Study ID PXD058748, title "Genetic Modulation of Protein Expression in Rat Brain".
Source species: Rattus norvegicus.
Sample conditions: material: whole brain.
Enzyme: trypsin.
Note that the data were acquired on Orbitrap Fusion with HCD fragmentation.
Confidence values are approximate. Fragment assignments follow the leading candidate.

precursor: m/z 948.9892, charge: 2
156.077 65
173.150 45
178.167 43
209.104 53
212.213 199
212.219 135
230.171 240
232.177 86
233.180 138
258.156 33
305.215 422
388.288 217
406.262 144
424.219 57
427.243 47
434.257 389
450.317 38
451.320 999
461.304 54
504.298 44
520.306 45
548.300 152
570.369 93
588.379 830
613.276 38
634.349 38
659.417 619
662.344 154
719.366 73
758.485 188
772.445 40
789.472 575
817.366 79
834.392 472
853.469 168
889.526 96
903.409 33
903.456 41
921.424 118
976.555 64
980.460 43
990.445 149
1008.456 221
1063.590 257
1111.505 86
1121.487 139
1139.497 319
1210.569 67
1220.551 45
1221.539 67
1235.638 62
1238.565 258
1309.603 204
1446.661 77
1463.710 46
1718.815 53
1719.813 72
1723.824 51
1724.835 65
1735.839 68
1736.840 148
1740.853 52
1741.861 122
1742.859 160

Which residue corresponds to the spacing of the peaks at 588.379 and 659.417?
The gap is 71.038, which matches alanine (A), residue mass 71.037.

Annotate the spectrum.
451.320,y1 +K[TMTpro]
588.379,y2 +H
659.417,y3 +A
758.485,y4 +V
889.526,y5 +M
976.555,y6 +S
1063.590,y7 +S
1235.638,y9 +GD
434.257,b1 +[TMTpro]-E
548.300,b2 +N
662.344,b3 +N
719.366,b4 +G
834.392,b5 +D
921.424,b6 +S
1008.456,b7 +S
1139.497,b8 +M
1238.565,b9 +V
1309.603,b10 +A
1446.661,b11 +H
570.369,y2-H2O
817.366,b5-NH3
903.409,b6-H2O
990.445,b7-H2O
1121.487,b8-H2O
1220.551,b9-H2O
1221.539,b9-NH3
406.262,a1
520.306,a2
634.349,a3
980.460,a7
1111.505,a8
1210.569,a9
209.104,internal-AH
305.215,intact tag

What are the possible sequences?
[TMTpro]-ENNGDSSMVAHK[TMTpro]
P(correct): 0.99

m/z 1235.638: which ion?
The signal at m/z 1235.638 is annotated y9: the last 9 residues (GDSSMVAHK), charge 1+.